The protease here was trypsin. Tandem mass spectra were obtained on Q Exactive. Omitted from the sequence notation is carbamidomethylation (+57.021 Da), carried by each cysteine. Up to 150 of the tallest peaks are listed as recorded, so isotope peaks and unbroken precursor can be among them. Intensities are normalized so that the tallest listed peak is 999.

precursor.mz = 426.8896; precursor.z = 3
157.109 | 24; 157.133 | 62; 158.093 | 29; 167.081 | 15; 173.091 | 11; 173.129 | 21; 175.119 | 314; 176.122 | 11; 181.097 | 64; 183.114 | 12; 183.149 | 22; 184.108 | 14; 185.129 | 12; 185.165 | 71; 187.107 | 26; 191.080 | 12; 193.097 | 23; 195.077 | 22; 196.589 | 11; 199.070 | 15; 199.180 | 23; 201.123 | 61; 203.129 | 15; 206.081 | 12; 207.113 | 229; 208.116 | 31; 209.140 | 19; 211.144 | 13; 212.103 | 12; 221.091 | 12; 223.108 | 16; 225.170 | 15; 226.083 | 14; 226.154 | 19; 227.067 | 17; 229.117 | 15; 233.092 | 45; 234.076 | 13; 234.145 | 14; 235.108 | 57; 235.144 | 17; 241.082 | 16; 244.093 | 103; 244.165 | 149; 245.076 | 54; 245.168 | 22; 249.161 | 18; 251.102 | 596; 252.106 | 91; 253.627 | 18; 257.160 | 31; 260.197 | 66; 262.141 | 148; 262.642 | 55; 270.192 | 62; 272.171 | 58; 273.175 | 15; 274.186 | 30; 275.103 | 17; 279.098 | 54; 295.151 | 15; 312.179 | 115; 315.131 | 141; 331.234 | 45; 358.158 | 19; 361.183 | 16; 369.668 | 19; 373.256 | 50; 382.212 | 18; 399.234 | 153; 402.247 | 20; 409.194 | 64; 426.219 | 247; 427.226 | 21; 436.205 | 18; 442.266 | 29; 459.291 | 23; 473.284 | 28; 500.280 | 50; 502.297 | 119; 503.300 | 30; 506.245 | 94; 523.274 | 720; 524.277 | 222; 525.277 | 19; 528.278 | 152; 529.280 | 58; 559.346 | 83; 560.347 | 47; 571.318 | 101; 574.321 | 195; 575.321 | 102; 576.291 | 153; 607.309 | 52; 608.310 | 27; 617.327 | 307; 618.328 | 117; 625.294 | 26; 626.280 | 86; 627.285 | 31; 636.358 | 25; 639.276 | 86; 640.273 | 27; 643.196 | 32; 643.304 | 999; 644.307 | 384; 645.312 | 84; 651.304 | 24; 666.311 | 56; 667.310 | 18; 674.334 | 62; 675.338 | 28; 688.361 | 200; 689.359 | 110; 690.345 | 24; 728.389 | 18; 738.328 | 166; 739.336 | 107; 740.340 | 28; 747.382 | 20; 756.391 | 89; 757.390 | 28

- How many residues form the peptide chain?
  A total of 10 residues.

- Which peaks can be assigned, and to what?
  [(157.109, "y1-H2O"), (158.093, "y1-NH3"), (175.119, "y1"), (176.122, "y1 iso1"), (183.149, "internal LP-CO"), (184.108, "internal PN-CO"), (201.123, "internal DL-CO"), (211.144, "internal LP"), (212.103, "internal PN"), (227.067, "internal ED-H2O"), (229.117, "internal DL"), (245.076, "internal ED"), (253.627, "y4-NH3²⁺"), (262.141, "y4²⁺"), (262.642, "y4²⁺ iso1"), (270.192, "b2"), (295.151, "y2-NH3"), (312.179, "y2"), (358.158, "internal EDL"), (382.212, "b3-NH3"), (399.234, "b3"), (409.194, "y3-NH3"), (500.280, "a4"), (506.245, "y4-NH3"), (523.274, "y4"), (524.277, "y4 iso1"), (525.277, "y4 iso2"), (528.278, "b4"), (529.280, "b4 iso1"), (625.294, "b5-H2O"), (626.280, "b5-NH3"), (627.285, "b5-NH3 iso1"), (636.358, "y5"), (643.304, "b5"), (644.307, "b5 iso1"), (645.312, "b5 iso2"), (728.389, "a6"), (756.391, "b6"), (757.390, "b6 iso1")]

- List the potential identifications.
  RLEEDLPNHR, confident

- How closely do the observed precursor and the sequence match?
  Expected m/z 426.8898; deviation -0.5 ppm.